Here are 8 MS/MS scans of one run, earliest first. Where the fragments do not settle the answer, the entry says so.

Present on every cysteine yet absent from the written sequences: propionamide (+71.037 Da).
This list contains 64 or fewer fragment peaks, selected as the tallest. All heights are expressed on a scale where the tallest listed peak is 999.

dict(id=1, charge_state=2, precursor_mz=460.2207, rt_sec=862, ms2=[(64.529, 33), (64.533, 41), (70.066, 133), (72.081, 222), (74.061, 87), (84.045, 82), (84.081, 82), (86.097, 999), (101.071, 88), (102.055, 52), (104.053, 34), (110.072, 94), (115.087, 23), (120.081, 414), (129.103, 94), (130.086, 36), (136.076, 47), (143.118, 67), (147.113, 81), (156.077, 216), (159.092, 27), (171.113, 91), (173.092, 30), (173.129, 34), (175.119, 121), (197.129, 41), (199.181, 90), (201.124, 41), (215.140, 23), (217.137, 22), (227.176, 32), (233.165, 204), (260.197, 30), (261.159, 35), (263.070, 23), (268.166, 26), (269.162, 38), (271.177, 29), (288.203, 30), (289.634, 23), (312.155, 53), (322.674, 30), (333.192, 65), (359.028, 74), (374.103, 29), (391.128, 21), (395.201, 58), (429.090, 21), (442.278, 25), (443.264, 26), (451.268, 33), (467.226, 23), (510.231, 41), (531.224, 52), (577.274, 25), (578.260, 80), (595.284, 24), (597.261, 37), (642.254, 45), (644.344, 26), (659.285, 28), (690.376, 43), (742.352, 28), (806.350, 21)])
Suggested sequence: LFQDM(+15.99)LH (0.70)
Peak identities: 84.045: immonium Q-NH3 | 86.097: immonium L/I | 101.071: immonium Q | 104.053: immonium M | 110.072: immonium H | 120.081: immonium F | 156.077: y1 | 233.165: a2 | 261.159: b2 | 263.070: DM(+15.99) internal | 269.162: y2 | 391.128: QDM(+15.99) internal | 467.226: y4-CH4SO | 531.224: y4 | 595.284: y5-CH4SO | 642.254: y5-NH3 | 659.285: y5 | 742.352: y6-CH4SO | 806.350: y6

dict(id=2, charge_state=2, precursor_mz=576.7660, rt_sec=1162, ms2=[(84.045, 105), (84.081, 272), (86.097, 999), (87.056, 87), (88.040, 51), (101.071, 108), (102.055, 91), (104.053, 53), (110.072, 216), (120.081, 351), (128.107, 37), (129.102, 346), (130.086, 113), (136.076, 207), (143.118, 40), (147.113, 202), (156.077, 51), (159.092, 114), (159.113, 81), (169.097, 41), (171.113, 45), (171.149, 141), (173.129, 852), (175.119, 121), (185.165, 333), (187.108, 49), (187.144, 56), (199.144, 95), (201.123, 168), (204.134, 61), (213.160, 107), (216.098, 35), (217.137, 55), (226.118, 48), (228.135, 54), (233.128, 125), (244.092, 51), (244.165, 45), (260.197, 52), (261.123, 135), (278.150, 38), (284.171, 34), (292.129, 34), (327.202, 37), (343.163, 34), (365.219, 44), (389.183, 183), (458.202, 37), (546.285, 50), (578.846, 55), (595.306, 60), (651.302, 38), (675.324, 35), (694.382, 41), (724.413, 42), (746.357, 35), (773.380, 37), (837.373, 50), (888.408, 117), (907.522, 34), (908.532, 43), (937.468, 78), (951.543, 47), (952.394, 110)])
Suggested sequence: SIDWM(+15.99)DEIK (0.80)
Peak identities: 84.045: immonium E-H2O | 84.081: immonium K-NH3 | 86.097: immonium L/I | 88.040: immonium D | 102.055: immonium E | 104.053: immonium M | 129.102: y1-H2O | 130.086: y1-NH3 | 147.113: y1 | 159.092: immonium W | 173.129: a2 | 201.123: b2 | 260.197: y2 | 651.302: y5 | 773.380: y6-CH4SO | 837.373: y6 | 888.408: y7-CH4SO

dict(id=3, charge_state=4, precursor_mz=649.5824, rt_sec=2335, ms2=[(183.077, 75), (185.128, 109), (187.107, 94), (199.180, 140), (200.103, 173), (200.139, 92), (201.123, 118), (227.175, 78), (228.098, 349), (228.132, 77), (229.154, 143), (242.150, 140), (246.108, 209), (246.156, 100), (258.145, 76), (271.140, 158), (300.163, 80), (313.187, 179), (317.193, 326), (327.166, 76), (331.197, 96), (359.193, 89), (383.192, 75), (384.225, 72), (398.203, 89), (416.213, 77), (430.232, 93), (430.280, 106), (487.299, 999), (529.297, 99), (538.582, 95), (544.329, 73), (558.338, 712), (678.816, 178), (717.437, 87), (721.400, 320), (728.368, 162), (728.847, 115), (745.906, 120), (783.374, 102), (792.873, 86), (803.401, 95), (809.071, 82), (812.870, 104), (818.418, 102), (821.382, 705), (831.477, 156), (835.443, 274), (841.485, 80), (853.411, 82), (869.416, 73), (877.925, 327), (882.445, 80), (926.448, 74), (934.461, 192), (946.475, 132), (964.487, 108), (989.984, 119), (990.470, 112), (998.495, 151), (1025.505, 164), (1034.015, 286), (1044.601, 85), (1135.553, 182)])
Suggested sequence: AVSSAIAQLLGEVAQGNENYAGIAAR plus a sodium ion in place of a proton (+21.982 Da), site not determined (0.90)
Organism: Homo sapiens
Peak identities: 185.128: AI internal | 187.107: VS internal | 199.180: LL-CO internal | 200.103: AQ internal | 227.175: LL internal | 228.098: SSA-H2O internal | 242.150: QL internal | 246.108: SSA internal | 246.156: y2 | 258.145: b3 | 300.163: y3-NH3 | 313.187: IAQ internal | 317.193: y3 | 327.166: b4-H2O | 359.193: SSAI internal | 384.225: AIAQ internal | 398.203: b5-H2O | 416.213: b5 | 430.280: y4 | 487.299: y5 | 529.297: b6 | 558.338: y6 | 721.400: y7 | 792.873: y15²⁺ | 812.870: y16-NH3²⁺ | 818.418: y8-NH3 | 821.382: y16²⁺ | 835.443: y8 | 841.485: b9 | 869.416: y17-NH3²⁺ | 877.925: y17²⁺ | 934.461: y18²⁺ | 946.475: y9-H2O | 964.487: y9 | 989.984: y19-NH3²⁺ | 998.495: y19²⁺ | 1025.505: y20-NH3²⁺ | 1034.015: y20²⁺ | 1135.553: y11

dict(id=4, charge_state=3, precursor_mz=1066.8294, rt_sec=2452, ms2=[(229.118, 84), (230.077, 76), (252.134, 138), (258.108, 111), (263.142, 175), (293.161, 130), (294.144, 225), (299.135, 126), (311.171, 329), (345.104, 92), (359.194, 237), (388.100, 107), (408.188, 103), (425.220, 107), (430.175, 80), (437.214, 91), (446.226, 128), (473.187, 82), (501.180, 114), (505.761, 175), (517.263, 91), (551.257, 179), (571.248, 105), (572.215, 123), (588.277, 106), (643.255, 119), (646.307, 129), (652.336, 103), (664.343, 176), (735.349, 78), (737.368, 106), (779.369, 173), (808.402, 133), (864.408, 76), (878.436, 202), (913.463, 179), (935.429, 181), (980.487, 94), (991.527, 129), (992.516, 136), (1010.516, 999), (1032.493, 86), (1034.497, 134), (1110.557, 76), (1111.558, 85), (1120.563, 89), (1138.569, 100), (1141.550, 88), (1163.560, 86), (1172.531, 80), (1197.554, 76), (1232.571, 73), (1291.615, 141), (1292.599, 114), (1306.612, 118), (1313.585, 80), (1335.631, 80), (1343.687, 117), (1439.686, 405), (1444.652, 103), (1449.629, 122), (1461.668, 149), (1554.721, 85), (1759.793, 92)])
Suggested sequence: NPVNYFAEVEQIAFDPSNMPPGIEASPDK + a sodium ion in place of a proton (+21.982 Da) (site open) (0.90)
Organism: Homo sapiens
Peak identities: 229.118: EV internal | 252.134: PPG internal | 293.161: b3-H2O | 294.144: b3-NH3 | 299.135: PSN internal | 311.171: b3 | 359.194: y3 | 408.188: b4-NH3 | 425.220: b4 | 430.175: PSNM internal | 446.226: y4 | 505.761: y10²⁺ | 517.263: y5 | 571.248: b5-NH3 | 588.277: b5 | 646.307: y6 | 735.349: b6 | 913.463: y9 | 935.429: b8 | 992.516: y10-H2O | 1010.516: y10 | 1034.497: b9 | 1141.550: y11 | 1232.571: y23²⁺ | 1313.585: b11 | 1439.686: y14 | 1444.652: y26²⁺ | 1554.721: y15 | 1759.793: b15

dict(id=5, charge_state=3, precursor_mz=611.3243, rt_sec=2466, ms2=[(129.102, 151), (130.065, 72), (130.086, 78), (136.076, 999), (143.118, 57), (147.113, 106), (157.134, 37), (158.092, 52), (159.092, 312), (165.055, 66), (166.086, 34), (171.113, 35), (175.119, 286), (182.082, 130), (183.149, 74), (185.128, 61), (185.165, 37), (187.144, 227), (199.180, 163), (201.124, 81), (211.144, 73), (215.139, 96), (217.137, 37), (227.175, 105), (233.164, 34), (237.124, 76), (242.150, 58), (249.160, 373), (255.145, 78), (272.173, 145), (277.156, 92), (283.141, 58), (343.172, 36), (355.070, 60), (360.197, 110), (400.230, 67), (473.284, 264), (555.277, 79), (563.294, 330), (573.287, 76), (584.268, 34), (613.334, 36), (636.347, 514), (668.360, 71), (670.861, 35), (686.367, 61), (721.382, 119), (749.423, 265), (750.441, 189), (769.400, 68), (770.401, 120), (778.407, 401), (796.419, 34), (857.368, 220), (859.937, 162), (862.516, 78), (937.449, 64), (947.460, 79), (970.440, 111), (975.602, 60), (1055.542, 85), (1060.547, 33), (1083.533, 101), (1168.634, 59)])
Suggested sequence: LYNTLDDLLLYINAR with a sodium ion in place of a proton (+21.982 Da) (unlocalised) (0.90)
Organism: Homo sapiens
Peak identities: 136.076: immonium Y | 158.092: y1-NH3 | 175.119: y1 | 187.144: TL-CO internal | 199.180: LL-CO internal | 215.139: TL internal | 227.175: LL internal | 249.160: a2 | 277.156: b2 | 343.172: y3-NH3 | 360.197: y3 | 473.284: y4 | 636.347: y5 | 670.861: y11²⁺ | 721.382: y12²⁺ | 749.423: y6 | 769.400: y13-H2O²⁺ | 778.407: y13²⁺ | 857.368: b7 | 859.937: y14²⁺ | 862.516: y7 | 970.440: b8 | 975.602: y8 | 1055.542: a9 | 1083.533: b9

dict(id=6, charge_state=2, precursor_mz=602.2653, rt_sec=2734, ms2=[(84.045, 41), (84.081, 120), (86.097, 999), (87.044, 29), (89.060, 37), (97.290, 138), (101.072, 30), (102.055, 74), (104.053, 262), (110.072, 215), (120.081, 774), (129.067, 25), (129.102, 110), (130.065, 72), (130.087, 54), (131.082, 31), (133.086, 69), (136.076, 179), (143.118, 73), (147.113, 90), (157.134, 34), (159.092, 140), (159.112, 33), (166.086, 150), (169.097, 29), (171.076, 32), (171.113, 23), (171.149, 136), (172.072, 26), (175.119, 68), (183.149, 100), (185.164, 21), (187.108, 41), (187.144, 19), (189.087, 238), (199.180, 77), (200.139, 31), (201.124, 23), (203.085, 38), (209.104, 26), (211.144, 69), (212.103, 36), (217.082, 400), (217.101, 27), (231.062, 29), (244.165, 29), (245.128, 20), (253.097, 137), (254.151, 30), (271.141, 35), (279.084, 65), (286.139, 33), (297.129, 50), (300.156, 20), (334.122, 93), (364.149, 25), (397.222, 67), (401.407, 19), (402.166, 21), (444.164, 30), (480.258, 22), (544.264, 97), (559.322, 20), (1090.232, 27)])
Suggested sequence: SEFPIWM(+15.99)MF (0.30)
Peak identities: 84.045: immonium E-H2O | 86.097: immonium L/I | 102.055: immonium E | 104.053: immonium M | 120.081: immonium F | 159.092: immonium W | 166.086: y1 | 183.149: PI-CO internal | 189.087: a2 | 211.144: PI internal | 217.082: b2 | 245.128: FP internal | 279.084: M(+15.99)M internal | 297.129: y2 | 334.122: WM(+15.99) internal | 364.149: b3 | 397.222: PIW internal | 444.164: y3

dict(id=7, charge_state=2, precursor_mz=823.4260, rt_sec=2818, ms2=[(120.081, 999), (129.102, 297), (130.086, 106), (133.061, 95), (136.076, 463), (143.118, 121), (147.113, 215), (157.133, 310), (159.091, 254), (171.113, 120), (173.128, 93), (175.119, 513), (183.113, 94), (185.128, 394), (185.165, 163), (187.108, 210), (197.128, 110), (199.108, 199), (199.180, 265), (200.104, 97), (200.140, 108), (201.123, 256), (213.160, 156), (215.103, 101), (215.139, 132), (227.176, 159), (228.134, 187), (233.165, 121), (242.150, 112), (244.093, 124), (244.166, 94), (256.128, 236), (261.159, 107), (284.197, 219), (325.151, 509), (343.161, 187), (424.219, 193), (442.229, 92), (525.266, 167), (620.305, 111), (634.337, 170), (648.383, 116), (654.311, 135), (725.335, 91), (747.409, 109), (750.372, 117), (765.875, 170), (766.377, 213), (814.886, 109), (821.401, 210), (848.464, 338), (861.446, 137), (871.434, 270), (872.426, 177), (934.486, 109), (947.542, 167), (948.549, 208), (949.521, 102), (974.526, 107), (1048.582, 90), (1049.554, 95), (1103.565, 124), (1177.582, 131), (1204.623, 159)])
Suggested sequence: (+27.99)-VAGSVTELIQAAEAMK (0.85)
PTMs: formylation on the N-terminus
Calculated monoisotopic mass: 1644.8393 Da
Organism: Homo sapiens
Order taken from the database: V1-A2, I9-Q10, A11-M15
Peak identities: 129.102: y1-H2O | 130.086: y1-NH3 | 147.113: y1 | 171.113: a2 | 199.108: b2 | 228.134: a3 | 256.128: b3 | 325.151: b4-H2O | 343.161: b4 | 424.219: b5-H2O | 442.229: b5 | 525.266: b6-H2O | 620.305: y6 | 654.311: b7-H2O | 861.446: y8 | 974.526: y9 | 1103.565: y10 | 1204.623: y11

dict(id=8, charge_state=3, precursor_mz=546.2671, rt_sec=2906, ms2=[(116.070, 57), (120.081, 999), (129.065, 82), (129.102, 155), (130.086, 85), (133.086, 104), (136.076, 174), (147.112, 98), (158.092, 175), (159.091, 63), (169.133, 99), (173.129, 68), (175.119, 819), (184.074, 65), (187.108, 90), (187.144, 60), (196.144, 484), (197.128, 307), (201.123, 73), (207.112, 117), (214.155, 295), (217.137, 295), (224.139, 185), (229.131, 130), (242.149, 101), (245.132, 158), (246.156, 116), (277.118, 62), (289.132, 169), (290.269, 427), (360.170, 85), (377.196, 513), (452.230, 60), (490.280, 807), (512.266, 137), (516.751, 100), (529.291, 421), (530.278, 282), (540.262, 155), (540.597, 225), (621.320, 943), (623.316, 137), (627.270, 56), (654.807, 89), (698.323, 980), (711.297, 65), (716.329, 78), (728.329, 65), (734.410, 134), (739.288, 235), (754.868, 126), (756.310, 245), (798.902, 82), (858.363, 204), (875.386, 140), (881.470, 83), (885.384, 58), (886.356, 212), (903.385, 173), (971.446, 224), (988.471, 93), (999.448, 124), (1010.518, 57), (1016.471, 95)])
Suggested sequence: QLSFEEFIMLMAR with a sodium ion in place of a proton (+21.982 Da) (unlocalised) (0.90)
Organism: Homo sapiens
Peak identities: 120.081: immonium F | 158.092: y1-NH3 | 173.129: LS-CO internal | 175.119: y1 | 201.123: LS internal | 214.155: a2 | 217.137: IM-CO internal | 224.139: b2-H2O | 229.131: y2-NH3 | 242.149: b2 | 245.132: IM internal | 246.156: y2 | 277.118: EF internal | 360.170: y3-NH3 | 377.196: y3 | 490.280: y4 | 540.262: precursor-H2O³⁺ | 540.597: precursor-H2O³⁺ M+1 | 621.320: y5 | 627.270: b5 | 654.807: y10²⁺ | 698.323: y11²⁺ | 734.410: y6 | 739.288: b6-NH3 | 754.868: y12²⁺ | 756.310: b6 | 875.386: a7 | 881.470: y7 | 886.356: b7-NH3 | 903.385: b7 | 988.471: a8 | 999.448: b8-NH3 | 1010.518: y8 | 1016.471: b8

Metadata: Biological source: Homo sapiens. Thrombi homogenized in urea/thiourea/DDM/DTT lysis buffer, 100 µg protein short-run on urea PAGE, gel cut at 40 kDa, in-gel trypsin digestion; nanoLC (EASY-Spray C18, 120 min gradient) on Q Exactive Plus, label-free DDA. For digestion, trypsin was used. These are HCD spectra.